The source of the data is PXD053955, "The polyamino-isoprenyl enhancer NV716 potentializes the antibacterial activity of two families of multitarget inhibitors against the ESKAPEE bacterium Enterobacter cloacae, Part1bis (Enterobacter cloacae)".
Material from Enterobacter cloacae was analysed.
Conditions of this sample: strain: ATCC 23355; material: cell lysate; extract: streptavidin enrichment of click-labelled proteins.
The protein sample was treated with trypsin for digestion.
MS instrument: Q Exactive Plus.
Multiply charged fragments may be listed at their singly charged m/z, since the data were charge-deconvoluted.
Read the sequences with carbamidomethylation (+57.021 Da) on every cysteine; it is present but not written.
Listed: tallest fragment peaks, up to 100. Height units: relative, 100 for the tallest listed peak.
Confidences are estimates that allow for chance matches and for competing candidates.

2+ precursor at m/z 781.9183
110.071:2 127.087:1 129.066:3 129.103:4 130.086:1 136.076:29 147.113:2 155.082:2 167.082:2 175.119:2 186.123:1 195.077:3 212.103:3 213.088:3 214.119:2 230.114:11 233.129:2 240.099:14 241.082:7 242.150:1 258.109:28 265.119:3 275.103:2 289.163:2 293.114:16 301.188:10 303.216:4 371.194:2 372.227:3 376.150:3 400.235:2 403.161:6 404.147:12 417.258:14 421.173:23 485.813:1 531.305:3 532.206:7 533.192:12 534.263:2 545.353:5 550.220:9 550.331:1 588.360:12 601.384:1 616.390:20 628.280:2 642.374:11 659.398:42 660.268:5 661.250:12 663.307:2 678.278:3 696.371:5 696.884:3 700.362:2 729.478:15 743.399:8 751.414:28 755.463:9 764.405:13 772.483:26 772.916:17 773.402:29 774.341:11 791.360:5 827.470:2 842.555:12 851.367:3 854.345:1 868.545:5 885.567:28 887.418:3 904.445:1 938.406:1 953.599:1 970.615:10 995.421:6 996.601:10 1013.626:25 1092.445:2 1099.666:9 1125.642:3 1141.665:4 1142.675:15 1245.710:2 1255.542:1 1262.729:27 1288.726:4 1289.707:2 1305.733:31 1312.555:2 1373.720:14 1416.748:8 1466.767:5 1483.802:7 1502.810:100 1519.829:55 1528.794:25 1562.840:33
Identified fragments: y1 +K 147.113, y2 +R 303.216, y3 +N 417.258, y4 +K(carb) 588.360, y5 +A 659.398, y6 +I 772.483, y7 +L 885.567, y8 +Q 1013.626, y9 +E 1142.675, y10 +Y 1305.733, b2 +QE 258.109, b3 +Y 421.173, b4 +E 550.220, b5 +Q 678.278, b6 +L 791.360, b7 +I 904.445, y1-H2O 129.103, y1-NH3 130.086, y3-NH3 400.235, y5-NH3 642.374, y6-NH3 755.463, y7-NH3 868.545, y8-NH3 996.601, y9-NH3 1125.642, b2-H2O 240.099, b2-NH3 241.082, b3-H2O 403.161, b3-NH3 404.147, b4-H2O 532.206, b4-NH3 533.192, b5-H2O 660.268, b5-NH3 661.250, b6-NH3 774.341, b7-NH3 887.418, a2 230.114, precursor-H2O++ 772.916, precursor-NH3++ 773.402, precursor 1562.840, int. QL 242.150, int. EY-CO 265.119, int. EY-H2O 275.103, int. EY 293.114, int. EQL 371.194, Imm-Y 136.076
Plausible peptides:
  QEYEQLIAK(carb)NRK (high)
Modified residues: carbamylation on K9
Molecular formula: C67H111N21O22
Intensity explained: 54%
Cleavages seen: 10 of 11
Protein match: Keratin, type I cytoskeletal 9 (KRT9, P35527)
Taxon: Homo sapiens
Stretches of unproven order: Q1-E2